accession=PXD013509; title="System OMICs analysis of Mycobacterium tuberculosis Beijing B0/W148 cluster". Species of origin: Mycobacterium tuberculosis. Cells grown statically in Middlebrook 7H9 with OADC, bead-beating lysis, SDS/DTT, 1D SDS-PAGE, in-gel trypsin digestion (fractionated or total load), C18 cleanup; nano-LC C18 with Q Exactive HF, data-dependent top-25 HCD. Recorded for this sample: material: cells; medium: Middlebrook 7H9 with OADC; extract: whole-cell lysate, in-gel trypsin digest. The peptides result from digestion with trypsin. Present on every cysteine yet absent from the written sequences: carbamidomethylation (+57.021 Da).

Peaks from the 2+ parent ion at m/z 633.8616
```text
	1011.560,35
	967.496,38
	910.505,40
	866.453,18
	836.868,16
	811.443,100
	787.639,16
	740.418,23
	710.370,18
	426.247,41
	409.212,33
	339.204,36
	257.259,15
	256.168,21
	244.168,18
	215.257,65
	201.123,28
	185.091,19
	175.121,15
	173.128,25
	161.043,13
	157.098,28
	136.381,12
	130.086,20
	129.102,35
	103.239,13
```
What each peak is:
129.10 → a2+
157.10 → b2+
173.13 → int(VT-CO)
175.12 → y1+
201.12 → int(VT)
256.17 → b3+
339.20 → b4-H2O+
409.21 → y4-NH3+
426.25 → y4+
740.42 → y7+
811.44 → y8+
910.51 → y9+
1011.56 → y10+
Peptide candidates:
* GVVTVATNVPGPR, 99%
Mods: none | Formula: C55H95N17O17 | Monoisotopic mass: 1265.7092 Da | Precursor error: -0.4 ppm | Backbone bonds with an ion: 7 of 12 | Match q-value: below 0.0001 | Organism: Mycobacterium tuberculosis | Neutral mass: 1265.709 Da